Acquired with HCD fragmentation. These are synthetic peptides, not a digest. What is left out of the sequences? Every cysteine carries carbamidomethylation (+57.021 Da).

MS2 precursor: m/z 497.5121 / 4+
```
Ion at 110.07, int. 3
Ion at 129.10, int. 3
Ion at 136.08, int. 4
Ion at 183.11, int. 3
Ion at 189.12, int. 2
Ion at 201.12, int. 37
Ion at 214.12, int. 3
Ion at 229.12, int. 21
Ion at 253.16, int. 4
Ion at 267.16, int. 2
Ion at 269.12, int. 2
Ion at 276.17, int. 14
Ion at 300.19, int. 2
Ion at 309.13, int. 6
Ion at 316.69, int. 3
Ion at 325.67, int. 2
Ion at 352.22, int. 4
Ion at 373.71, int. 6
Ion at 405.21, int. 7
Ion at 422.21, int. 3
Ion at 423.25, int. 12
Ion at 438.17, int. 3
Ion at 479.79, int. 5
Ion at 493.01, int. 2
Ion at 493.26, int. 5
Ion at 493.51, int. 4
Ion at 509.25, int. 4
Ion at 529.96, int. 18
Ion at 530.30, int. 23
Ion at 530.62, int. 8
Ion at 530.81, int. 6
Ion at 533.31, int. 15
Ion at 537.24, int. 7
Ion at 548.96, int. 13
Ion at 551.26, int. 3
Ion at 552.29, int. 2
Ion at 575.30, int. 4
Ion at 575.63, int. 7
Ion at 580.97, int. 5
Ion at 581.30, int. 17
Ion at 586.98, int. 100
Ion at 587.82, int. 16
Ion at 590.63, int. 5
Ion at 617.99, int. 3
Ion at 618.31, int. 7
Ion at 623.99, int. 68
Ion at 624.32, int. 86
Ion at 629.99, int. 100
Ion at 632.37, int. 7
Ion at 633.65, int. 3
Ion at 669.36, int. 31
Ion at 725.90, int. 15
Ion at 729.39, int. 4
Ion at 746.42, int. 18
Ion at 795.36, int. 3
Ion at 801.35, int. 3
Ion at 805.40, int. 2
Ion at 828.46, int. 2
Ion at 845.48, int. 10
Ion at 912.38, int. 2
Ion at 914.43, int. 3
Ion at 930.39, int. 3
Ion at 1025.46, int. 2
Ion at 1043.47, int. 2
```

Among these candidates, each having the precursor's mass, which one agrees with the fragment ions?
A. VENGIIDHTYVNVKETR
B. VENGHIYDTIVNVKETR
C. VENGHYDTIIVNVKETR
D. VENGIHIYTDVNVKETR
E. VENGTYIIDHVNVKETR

Answer: B (VENGHIYDTIVNVKETR). Totals of matched b and y ions: 15 for A, 22 for B, 19 for C, 17 for D and 15 for E.

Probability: 99%
Peak identities: y15 3+ (586.98); y16 3+ (629.99); a2 (201.12); y11 2+ (669.36); b2 (229.12); y6 (746.42); y13 3+ (529.96); y10 2+ (587.82); y4 (533.31); y12 2+ (725.90); y2 (276.17); y14 3+ (548.96); y7 2+ (423.25); y7 (845.48); y5 (632.37); b5 (537.24); y3 (405.21); internal-NGH (309.13); y6 2+ (373.71); y8 2+ (479.79); prec-NH3 4+ (493.26); y6-NH3 (729.39); a5 (509.25); prec-NH3 4+ isotope (493.51); Imm-Y (136.08); internal-NGHI (422.21); y5 2+ (316.69); Imm-H (110.07); internal-ENGH (438.17); internal-VN (214.12); y7-NH3 (828.46); prec-H2O 4+ (493.01); b5 2+ (269.12); y4 2+ (267.16); b6 2+ (325.67)